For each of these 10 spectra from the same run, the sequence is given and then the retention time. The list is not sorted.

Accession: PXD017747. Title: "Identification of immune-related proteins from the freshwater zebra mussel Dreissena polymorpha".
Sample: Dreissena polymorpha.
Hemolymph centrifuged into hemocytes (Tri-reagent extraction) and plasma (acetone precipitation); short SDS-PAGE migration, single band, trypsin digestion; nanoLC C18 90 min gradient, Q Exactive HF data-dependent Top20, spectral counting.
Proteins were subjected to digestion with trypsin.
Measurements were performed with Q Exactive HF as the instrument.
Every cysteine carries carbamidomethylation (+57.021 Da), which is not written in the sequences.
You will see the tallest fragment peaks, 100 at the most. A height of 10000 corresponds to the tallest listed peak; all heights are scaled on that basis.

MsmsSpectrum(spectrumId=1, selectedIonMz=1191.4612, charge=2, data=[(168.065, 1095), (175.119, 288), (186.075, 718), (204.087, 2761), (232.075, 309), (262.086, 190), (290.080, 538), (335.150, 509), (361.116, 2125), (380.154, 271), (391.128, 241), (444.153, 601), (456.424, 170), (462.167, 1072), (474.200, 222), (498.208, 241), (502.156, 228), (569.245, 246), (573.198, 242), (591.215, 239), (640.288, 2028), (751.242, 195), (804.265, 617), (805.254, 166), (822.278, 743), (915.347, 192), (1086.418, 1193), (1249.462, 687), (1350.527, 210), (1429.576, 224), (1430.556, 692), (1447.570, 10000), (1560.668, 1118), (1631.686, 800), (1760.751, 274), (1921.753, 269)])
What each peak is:
175.119,y1
335.150,y2
498.208,y3
569.245,y4
640.288,y5
915.347,y7
1086.418,y9
1249.462,y10
1350.527,y11
1447.570,y12
1560.668,y13
1631.686,y14
1760.751,y15
232.075,b2
361.116,b3
462.167,b4
751.242,b6
822.278,b7
1429.576,y12-H2O
1430.556,y12-NH3
444.153,b4-H2O
804.265,b7-H2O
262.086,int TC
290.080,int CE
391.128,int ETC
474.200,int CEAL
Putative peptide: CAETCEALPTYGNCDAAYCR
Match probability: 0.99
tR = 53.4 min

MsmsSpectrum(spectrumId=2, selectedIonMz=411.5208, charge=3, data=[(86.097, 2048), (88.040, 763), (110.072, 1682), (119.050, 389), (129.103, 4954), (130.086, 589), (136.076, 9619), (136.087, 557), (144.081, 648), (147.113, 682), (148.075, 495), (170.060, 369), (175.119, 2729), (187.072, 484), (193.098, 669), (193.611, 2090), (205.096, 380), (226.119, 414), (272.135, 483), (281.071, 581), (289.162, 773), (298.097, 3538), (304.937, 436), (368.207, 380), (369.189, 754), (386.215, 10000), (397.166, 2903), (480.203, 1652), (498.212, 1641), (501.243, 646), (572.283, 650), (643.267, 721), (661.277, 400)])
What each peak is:
175.119,y1
289.162,y2
386.215,y3
193.611,y3^2
501.243,y4
572.283,y5
298.097,b2
397.166,b3
498.212,b4
661.277,b5
272.135,y2-NH3
368.207,y3-H2O
369.189,y3-NH3
480.203,b4-H2O
643.267,b5-H2O
187.072,int AD
88.040,imm(D)
110.072,imm(H)
136.076,imm(Y)
Putative peptide: CHVTYADPNR
Match probability: 0.99
tR = 19.2 min

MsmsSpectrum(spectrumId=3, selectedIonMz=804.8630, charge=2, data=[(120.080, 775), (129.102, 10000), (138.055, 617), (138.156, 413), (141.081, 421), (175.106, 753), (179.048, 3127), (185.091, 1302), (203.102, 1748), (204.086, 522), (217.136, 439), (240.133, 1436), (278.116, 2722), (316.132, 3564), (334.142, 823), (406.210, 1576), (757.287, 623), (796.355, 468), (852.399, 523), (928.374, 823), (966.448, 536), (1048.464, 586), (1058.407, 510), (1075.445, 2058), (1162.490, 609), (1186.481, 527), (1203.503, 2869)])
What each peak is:
179.048,y1
278.116,y2
406.210,y3
796.355,y6
1162.490,y9
203.102,b2
334.142,b3
928.374,b8
1075.445,b9
1203.503,b10
185.091,b2-H2O
316.132,b3-H2O
1186.481,b10-NH3
175.106,a2
120.080,imm(F)
Putative peptide: TTMINHDDFQKVC
Match probability: 0.99
tR = 40.9 min

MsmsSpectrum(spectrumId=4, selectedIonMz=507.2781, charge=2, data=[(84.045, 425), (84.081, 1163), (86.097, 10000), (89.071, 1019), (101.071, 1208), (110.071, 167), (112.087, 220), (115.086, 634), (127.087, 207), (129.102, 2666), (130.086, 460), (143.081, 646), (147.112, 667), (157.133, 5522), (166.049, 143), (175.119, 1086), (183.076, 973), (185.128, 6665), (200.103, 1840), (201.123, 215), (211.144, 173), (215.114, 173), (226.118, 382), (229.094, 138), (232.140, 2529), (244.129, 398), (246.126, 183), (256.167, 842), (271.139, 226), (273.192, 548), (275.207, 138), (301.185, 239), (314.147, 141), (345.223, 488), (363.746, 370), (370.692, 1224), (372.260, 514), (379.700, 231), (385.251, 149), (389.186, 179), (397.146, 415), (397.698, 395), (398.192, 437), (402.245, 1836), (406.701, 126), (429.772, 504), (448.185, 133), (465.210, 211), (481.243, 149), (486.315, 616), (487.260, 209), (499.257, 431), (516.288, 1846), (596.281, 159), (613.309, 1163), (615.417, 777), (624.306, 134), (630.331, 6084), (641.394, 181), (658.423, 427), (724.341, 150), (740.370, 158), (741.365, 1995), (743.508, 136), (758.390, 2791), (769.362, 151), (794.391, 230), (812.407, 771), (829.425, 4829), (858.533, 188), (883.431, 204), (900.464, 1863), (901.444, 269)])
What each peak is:
175.119,y1
232.140,y2
345.223,y3
402.245,y4
516.288,y5
630.331,y6
758.390,y7
379.700,y7^2
829.425,y8
900.464,y9
185.128,b2
256.167,b3
215.114,y2-NH3
499.257,y5-NH3
613.309,y6-NH3
741.365,y7-NH3
812.407,y8-NH3
406.701,y8-NH3^2
883.431,y9-NH3
481.243,b5-NH3
157.133,a2
115.086,int AA-CO
143.081,int AA
200.103,int AQ
229.094,int NN
271.139,int AAQ
314.147,int AQN
84.045,imm(Q-NH3)
86.097,imm(L/I)
101.071,imm(Q)
112.087,imm(R-NH3)
Putative peptide: LAAQNNGIGR
Match probability: 0.99
tR = 22.8 min

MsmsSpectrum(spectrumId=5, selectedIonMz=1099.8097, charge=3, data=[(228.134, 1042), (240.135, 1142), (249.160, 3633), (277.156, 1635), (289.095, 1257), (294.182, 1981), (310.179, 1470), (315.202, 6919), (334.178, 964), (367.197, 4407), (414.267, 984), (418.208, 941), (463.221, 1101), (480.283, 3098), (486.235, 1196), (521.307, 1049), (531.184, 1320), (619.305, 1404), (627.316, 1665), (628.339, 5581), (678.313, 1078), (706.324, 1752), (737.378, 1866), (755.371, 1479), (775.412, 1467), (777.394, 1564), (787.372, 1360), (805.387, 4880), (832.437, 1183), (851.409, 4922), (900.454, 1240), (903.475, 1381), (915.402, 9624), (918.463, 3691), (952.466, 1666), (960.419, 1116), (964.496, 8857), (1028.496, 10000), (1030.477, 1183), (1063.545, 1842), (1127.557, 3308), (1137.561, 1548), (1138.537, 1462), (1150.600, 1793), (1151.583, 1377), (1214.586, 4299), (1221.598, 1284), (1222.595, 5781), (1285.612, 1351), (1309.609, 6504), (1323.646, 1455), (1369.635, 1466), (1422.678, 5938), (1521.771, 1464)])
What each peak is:
310.179,y2
367.197,y3
480.283,y4
627.316,y5
755.371,y6
915.402,y7
1028.496,y8
1127.557,y9
1214.586,y10
1285.612,y11
277.156,b2
334.178,b3
463.221,b4
706.324,b6
805.387,b7
918.463,b8
851.409,y7-CH4SO
964.496,y8-CH4SO
787.372,b7-H2O
900.454,b8-H2O
249.160,a2
777.394,a7
289.095,int CQ
486.235,int LGEW
531.184,int DDNW
Putative peptide: YLGEWGVICDDNWDSSDASVICQM[+15.9949]LGYK
Match probability: 0.99
Likely interfering peptide: DLYANTVLSGGTTMFPGIADR/2 at m/z 1100.04, with y6 628.339, b6 678.313, y7 775.412, y12 1222.595, y15 1521.771
tR = 85.7 min

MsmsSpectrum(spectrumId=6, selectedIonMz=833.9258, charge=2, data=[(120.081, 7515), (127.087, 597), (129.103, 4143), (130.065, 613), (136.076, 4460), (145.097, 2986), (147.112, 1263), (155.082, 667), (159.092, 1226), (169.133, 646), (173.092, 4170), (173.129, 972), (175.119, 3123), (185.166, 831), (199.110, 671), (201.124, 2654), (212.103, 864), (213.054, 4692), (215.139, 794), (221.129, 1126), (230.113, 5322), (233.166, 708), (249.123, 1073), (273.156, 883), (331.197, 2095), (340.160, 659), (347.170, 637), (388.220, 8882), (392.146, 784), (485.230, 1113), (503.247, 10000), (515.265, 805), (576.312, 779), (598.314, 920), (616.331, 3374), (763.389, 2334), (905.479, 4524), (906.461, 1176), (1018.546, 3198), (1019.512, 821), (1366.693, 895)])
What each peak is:
147.112,y1
331.197,y3
388.220,y4
503.247,y5
616.331,y6
763.389,y7
905.479,y9
1018.546,y10
1366.693,y14
173.092,b2
230.113,b3
129.103,y1-H2O
485.230,y5-H2O
598.314,y6-H2O
155.082,b2-H2O
212.103,b3-H2O
340.160,b5-H2O
145.097,a2
120.081,imm(F)
Putative peptide: TAGAGSGFLAAFIDGPSK
Match probability: 0.99
tR = 80.7 min

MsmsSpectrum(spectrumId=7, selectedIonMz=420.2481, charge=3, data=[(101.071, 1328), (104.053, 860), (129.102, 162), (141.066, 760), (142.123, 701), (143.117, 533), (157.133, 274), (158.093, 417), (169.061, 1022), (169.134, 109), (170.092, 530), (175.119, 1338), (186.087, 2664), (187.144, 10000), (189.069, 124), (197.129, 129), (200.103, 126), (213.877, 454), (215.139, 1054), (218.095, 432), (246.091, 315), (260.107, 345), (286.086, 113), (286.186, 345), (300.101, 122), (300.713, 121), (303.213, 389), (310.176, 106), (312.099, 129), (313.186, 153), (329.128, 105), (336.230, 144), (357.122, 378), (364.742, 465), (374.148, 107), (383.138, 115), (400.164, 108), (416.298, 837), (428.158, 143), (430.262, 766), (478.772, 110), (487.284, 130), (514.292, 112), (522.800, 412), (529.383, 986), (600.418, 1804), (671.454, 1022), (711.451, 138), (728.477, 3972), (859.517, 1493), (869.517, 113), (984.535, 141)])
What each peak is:
175.119,y1
303.213,y2
416.298,y3
529.383,y4
600.418,y5
300.713,y5^2
671.454,y6
336.230,y6^2
728.477,y7
364.742,y7^2
859.517,y8
430.262,y8^2
487.284,y9^2
522.800,y10^2
215.139,b2
158.093,y1-NH3
286.186,y2-NH3
711.451,y7-NH3
478.772,y9-NH3^2
514.292,y10-NH3^2
197.129,b2-H2O
187.144,a2
186.087,int AN
189.069,int MG
200.103,int GAA
218.095,int NM-CO
246.091,int NM
260.107,int MGA
313.186,int GAAL
374.148,int ANMG
104.053,imm(M)
Putative peptide: TIANMGAALIKR
Match probability: 0.99
tR = 50.6 min

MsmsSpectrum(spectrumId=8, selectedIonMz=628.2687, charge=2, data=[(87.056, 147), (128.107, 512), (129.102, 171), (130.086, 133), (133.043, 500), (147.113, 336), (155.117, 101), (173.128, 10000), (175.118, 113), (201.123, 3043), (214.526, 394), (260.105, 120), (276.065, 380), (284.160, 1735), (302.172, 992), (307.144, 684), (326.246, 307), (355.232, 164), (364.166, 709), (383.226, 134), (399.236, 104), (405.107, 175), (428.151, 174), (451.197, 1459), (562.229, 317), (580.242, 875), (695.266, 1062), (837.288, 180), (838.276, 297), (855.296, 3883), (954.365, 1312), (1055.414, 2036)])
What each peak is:
147.113,y1
307.144,y2
364.166,y3
451.197,y4
580.242,y5
695.266,y6
855.296,y7
428.151,y7^2
954.365,y8
1055.414,y9
201.123,b2
302.172,b3
129.102,y1-H2O
130.086,y1-NH3
562.229,y5-H2O
837.288,y7-H2O
838.276,y7-NH3
284.160,b3-H2O
383.226,b4-H2O
173.128,a2
260.105,int VC
276.065,int CD
405.107,int CDE
133.043,imm(C(cam))
Putative peptide: SITVCDESGCK
Match probability: 0.99
tR = 28.0 min

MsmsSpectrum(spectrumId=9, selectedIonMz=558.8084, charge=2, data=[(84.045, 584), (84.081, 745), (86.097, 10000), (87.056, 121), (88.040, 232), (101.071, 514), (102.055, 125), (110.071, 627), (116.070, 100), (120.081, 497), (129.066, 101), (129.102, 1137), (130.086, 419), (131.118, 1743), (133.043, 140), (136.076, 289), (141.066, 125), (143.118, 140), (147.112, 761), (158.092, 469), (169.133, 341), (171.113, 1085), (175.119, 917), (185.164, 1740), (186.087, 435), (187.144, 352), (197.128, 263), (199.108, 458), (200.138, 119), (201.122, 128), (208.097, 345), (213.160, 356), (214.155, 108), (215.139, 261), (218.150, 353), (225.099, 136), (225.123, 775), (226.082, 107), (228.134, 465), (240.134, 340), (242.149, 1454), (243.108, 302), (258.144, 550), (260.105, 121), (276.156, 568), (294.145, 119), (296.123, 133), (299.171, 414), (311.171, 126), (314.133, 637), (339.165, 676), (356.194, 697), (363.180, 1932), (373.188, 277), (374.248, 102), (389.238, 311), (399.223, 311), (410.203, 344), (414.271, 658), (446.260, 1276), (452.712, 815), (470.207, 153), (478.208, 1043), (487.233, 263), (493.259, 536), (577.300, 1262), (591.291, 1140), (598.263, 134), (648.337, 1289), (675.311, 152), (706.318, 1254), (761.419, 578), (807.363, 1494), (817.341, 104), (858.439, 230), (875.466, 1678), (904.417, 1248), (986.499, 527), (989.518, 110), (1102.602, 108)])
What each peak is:
147.112,y1
276.156,y2
389.238,y3
446.260,y4
577.300,y5
648.337,y6
761.419,y7
875.466,y8
242.149,b2
356.194,b3
129.102,y1-H2O
130.086,y1-NH3
258.144,y2-H2O
858.439,y8-NH3
986.499,y9-NH3
493.259,y9-H2O^2
225.123,b2-NH3
339.165,b3-NH3
214.155,a2
143.118,int GL-CO
171.113,int GL
200.138,int NL-CO
228.134,int NL
243.108,int QN
260.105,int AMG
299.171,int NLA
373.188,int LAMG
84.045,imm(E-H2O)
84.081,imm(K-NH3)
86.097,imm(L/I)
87.056,imm(N)
101.071,imm(Q)
102.055,imm(E)
Putative peptide: IQNLAMGLEK
Match probability: 0.99
tR = 52.6 min

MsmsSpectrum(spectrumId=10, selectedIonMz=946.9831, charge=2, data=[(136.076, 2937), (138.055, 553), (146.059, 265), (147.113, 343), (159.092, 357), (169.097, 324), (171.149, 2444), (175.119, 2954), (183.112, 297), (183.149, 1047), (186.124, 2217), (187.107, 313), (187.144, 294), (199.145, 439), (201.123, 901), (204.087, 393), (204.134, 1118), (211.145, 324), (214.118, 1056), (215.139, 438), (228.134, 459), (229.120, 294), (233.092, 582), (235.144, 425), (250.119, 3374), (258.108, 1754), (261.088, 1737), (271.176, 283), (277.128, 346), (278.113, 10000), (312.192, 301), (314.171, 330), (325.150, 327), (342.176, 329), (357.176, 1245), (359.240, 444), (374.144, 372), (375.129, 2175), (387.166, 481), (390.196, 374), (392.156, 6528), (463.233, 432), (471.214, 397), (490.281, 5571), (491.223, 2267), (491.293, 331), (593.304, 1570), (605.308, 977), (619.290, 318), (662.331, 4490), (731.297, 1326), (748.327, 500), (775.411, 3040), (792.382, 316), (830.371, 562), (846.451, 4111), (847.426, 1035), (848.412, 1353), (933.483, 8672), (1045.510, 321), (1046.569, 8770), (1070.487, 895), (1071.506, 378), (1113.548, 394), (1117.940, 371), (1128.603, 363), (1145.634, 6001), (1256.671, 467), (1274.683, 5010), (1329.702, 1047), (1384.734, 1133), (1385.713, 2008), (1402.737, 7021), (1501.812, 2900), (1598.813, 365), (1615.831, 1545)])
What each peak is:
175.119,y1
359.240,y3
490.281,y4
605.308,y5
662.331,y6
775.411,y7
846.451,y8
933.483,y9
1046.569,y10
1145.634,y11
1274.683,y12
1402.737,y13
1501.812,y14
1615.831,y15
278.113,b2
392.156,b3
491.223,b4
619.290,b5
748.327,b6
271.176,y2-NH3
1128.603,y11-NH3
1256.671,y12-H2O
1384.734,y13-H2O
1385.713,y13-NH3
1598.813,y15-NH3
261.088,b2-NH3
374.144,b3-H2O
375.129,b3-NH3
731.297,b6-NH3
830.371,b7-NH3
250.119,a2
463.233,a4
183.112,int LS-H2O
186.124,int NV-CO
201.123,int LS
214.118,int NV
228.134,int VQ
229.120,int EV
258.108,int QE
342.176,int NVQ
357.176,int VQE
136.076,imm(Y)
Putative peptide: NYNVQEVLSALGDMAIR
Match probability: 0.99
tR = 89.2 min